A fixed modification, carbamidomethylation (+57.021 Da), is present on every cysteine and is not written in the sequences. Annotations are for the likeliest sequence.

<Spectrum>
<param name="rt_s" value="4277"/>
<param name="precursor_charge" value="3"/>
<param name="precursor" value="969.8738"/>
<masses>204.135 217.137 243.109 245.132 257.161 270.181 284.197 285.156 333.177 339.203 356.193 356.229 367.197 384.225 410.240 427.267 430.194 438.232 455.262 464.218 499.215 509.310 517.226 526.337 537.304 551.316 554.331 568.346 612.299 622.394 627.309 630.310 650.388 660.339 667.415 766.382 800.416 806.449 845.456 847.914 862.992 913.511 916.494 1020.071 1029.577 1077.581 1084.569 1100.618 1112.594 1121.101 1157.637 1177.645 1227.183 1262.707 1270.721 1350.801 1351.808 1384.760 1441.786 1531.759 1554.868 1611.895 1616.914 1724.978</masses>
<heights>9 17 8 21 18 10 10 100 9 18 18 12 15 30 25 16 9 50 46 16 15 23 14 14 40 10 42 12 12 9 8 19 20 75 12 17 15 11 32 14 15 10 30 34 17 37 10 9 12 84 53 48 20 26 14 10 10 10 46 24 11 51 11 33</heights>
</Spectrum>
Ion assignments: y2 at 204.14, y3 at 333.18, y4 at 464.22, y6 at 660.34, y8 at 845.46, y9 at 916.49, y10 at 1029.58, y11 at 1100.62, y12 at 1157.64, y13 at 1270.72, y14 at 1384.76, y15 at 1441.79, y16 at 1554.87, y17 at 1611.90, y17(2+) at 806.45, y18 at 1724.98, y18(2+) at 862.99, y22(2+) at 1020.07, y23(2+) at 1077.58, y24(2+) at 1121.10, y25(2+) at 1177.65, y26(2+) at 1227.18, y27(2+) at 1262.71, b3 at 285.16, b4 at 384.23, b5 at 455.26, b6 at 554.33, b7 at 667.42, b12 at 1084.57, y24-NH3(2+) at 1112.59, b4-NH3 at 367.20, b5-NH3 at 438.23, b6-NH3 at 537.30, b7-NH3 at 650.39, a3 at 257.16, a4 at 356.23, a5 at 427.27, a6 at 526.34, internal VAV at 270.18, internal LVA at 284.20, internal NIGA at 356.19
Peptide candidates:
1. GNLVAVISN[Deamidated]GSAVLGLGNIGALAGKPVMEGK (99%)
Molecular formula: C127H219N35O40S; Calculated mass: 2906.5899 Da; Matched intensity: 78%; Bond coverage: 23 of 30; Source protein: NADP-dependent malic enzyme (GPY51_00960, A0A6L9JEY3); Species: Photorhabdus laumondii; Measured neutral mass: 2906.600 Da

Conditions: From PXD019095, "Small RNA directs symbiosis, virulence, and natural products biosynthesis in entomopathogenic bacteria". Species of origin: Photorhabdus laumondii. The enzyme used for digestion was trypsin. The peptides were measured on Q Exactive.